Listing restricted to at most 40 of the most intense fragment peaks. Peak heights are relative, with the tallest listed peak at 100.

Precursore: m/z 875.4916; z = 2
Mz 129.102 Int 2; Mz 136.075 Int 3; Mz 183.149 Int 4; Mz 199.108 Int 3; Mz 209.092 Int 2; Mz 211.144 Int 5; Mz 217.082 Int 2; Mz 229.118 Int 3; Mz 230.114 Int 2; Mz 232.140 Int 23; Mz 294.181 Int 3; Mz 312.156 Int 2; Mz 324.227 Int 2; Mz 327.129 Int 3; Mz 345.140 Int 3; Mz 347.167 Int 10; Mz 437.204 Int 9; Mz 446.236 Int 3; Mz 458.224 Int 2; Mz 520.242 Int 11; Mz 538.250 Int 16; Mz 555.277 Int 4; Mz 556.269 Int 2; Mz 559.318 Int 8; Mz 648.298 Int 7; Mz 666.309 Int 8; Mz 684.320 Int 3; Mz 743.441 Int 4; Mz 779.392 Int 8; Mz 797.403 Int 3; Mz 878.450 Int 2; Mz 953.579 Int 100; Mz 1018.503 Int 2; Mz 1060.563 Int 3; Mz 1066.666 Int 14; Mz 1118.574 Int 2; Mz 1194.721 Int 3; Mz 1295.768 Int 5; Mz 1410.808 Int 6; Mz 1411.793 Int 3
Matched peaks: {"y2": 232.14, "y3": 347.17, "y4": 446.24, "y5": 559.32, "y7": 743.44, "y9": 953.58, "y10": 1066.67, "y11": 1194.72, "y12": 1295.77, "y13": 1410.81, "b6": 684.32, "b7": 797.40, "b2-18": 209.09, "b4-18": 437.20, "b5-18": 538.25, "b6-18": 666.31, "b7-18": 779.39, "b10-18": 1060.56, "a2": 199.11, "PI-28 internal": 183.15, "PI internal": 211.14, "DT internal": 217.08, "ID internal": 229.12, "TQ internal": 230.11, "IPL internal": 324.23, "DTQ-18 internal": 327.13, "DTQ internal": 345.14, "IDTQ internal": 458.22, "PIDTQ internal": 555.28}
Possible peptides:
1. EPIDTQIPLAILVN(+0.98)GR | confident
Molecular formula: C78H132N20O25; Monoisotopic mass: 1748.9673 Da; Mass error: +0.8 ppm; Cleavages seen: 10 of 15; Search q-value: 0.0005; Neutral mass: 1748.969 Da; Order not shown by the fragments: E1-I3, P8-L9, A10-I11, G15-R16

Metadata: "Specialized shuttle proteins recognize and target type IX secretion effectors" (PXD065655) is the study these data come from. The analysed material came from Flavobacterium johnsoniae. Conditions of this sample: strain: CJ1827 (streptomycin-resistant derivative of ATCC 17061); material: cell lysate; medium: Casitone Yeast Extract (CYE); extract: anti-GFP co-immunoprecipitation after DSSO cross-linking. Proteins were cut into peptides with trypsin. The peptides were measured on Q Exactive Plus. Fragment m/z values are singly charged equivalents where a charge could be assigned, and as recorded otherwise.